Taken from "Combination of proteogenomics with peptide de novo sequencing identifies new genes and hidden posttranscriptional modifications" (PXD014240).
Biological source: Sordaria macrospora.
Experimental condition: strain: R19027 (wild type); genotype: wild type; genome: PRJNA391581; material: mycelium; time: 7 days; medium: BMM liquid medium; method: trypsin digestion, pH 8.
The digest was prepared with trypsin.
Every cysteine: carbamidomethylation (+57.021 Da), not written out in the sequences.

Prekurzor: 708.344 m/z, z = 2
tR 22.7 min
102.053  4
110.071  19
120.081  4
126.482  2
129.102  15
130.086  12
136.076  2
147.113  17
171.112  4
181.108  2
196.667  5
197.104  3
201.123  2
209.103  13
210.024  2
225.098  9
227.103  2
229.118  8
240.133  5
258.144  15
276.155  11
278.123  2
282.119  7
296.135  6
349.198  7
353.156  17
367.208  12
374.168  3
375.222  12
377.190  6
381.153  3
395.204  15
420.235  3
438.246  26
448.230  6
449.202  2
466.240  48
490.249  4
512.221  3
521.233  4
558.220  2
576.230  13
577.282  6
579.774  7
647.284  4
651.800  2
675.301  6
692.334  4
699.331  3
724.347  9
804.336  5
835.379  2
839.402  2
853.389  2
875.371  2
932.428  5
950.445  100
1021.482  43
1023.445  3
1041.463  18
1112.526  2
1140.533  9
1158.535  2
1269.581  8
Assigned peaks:
- 147.113: y1+ +K
- 276.155: y2+ +E
- 375.222: y3+ +V
- 490.249: y4+ +D
- 577.282: y5+ +S
- 724.347: y6+ +F
- 853.389: y7+ +E
- 950.445: y8+ +P
- 1021.482: y9+ +A
- 1158.535: y10+ +H
- 579.774: y10++
- 651.800: y12++ +GS
- 171.112: b2+ +IG
- 258.144: b3+ +S
- 395.204: b4+ +H
- 466.240: b5+ +A
- 692.334: b7+ +PE
- 839.402: b8+ +F
- 1041.463: b10+ +SD
- 521.233: b10++
- 1140.533: b11+ +V
- 1269.581: b12+ +E
- 129.102: y1-H2O+
- 130.086: y1-NH3+
- 835.379: y7-H2O+
- 932.428: y8-H2O+
- 240.133: b3-H2O+
- 377.190: b4-H2O+
- 448.230: b5-H2O+
- 1023.445: b10-H2O+
- 367.208: a4+
- 438.246: a5+
- 699.331: prec-H2O++
- 181.108: int(HA-CO)
- 197.104: int(SH-CO)
- 201.123: int(VE-CO)
- 209.103: int(HA)
- 225.098: int(SH)
- 227.103: int(PE)
- 229.118: int(VE)
- 278.123: int(SHA-H2O)
- 282.119: int(GSH)
- 296.135: int(SHA)
- 353.156: int(GSHA)
- 374.168: int(PEF)
- 449.202: int(FSDV)
- 576.230: int(PEFSD)
- 675.301: int(PEFSDV)
- 110.071: immonium H
- 120.081: immonium F
Candidates:
1) IGSHAPEFSDVEK | confident
PTMs: none; Chemical formula: C62H94N16O22; Monoisotopic mass: 1414.6729 Da; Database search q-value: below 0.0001; Species: Sordaria macrospora; Order not fixed by the main ion series: none